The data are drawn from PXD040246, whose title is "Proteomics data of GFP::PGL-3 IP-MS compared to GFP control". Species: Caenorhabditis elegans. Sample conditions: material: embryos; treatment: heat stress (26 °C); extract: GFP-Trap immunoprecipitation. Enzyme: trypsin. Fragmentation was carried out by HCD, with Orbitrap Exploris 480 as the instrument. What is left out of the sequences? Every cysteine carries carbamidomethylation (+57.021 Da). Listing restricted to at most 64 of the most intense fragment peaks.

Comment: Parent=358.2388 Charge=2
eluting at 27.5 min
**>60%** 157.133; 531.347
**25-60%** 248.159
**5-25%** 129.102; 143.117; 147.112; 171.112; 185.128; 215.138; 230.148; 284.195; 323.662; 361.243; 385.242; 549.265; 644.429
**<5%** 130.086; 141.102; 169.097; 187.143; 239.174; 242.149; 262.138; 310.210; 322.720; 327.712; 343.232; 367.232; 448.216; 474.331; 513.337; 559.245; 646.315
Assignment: ALGIITK (0.99)
PTMs: none; Molecular formula: C33H62N8O9; Theoretical neutral mass: 714.4640 Da; Error: -1.3 ppm; Explained intensity: 91%; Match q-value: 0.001; Organism: Caenorhabditis elegans; Observed mass: 714.463 Da; Order taken from the database: none
Fragment annotation:
147.11 → y1
248.16 → y2
361.24 → y3
474.33 → y4
531.35 → y5
644.43 → y6
322.72 → y6++
185.13 → b2
242.15 → b3
129.10 → y1-H2O
130.09 → y1-NH3
230.15 → y2-H2O
343.23 → y3-H2O
513.34 → y5-H2O
157.13 → a2
143.12 → internal LG-CO
171.11 → internal LG
187.14 → internal IT-CO
215.14 → internal IT
284.20 → internal LGI
385.24 → internal GIIT